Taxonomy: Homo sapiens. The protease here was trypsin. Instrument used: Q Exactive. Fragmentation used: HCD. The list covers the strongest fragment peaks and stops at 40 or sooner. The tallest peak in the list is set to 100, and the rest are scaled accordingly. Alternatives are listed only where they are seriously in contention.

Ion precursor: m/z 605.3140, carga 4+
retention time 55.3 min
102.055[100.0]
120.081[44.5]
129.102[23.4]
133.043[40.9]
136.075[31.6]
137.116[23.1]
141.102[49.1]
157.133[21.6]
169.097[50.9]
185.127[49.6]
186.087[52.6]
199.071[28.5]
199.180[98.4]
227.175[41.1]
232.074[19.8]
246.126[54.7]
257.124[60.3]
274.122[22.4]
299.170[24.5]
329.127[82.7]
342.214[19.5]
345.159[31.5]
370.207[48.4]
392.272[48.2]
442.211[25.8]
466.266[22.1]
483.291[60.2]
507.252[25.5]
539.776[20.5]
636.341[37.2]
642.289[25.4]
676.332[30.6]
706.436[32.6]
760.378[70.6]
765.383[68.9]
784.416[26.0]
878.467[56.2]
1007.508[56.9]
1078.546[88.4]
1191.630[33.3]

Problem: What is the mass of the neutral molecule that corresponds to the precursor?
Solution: Evaluating 4 × (m/z − 1.00728) gives 2417.227 Da.

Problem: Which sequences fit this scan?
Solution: IIANALSSEPAC[Carbamidomethyl]LAEIEEDK[Label:13C(6)15N(2)]AR[Label:13C(6)15N(4)] - very strong

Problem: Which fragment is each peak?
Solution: E immonium 102.055 | C(cam) immonium 133.043 | internal-PA-28 141.102 | internal-PA 169.097 | y1 185.127 | internal-AN 186.087 | a2 199.180 | b2 227.175 | internal-AC[Carbamidomethyl] 232.074 | internal-C[Carbamidomethyl]L-28 246.126 | internal-ANA 257.124 | internal-C[Carbamidomethyl]L 274.122 | internal-IAN 299.170 | internal-PAC[Carbamidomethyl] 329.127 | internal-AC[Carbamidomethyl]L 345.159 | internal-IANA 370.207 | y3 392.272 | internal-PAC[Carbamidomethyl]L 442.211 | b5-17 466.266 | b5 483.291 | y13^3 507.252 | y9^2 539.776 | y5 636.341 | internal-PAC[Carbamidomethyl]LAE 642.289 | y11^2 676.332 | y13^2 760.378 | y6 765.383 | y7 878.467 | y8 1007.508 | y9 1078.546 | y10 1191.630

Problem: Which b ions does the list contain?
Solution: b2 and b5.

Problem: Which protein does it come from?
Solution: DNA-dependent protein kinase catalytic subunit (PRKDC, P78527), residues 3336 to 3357.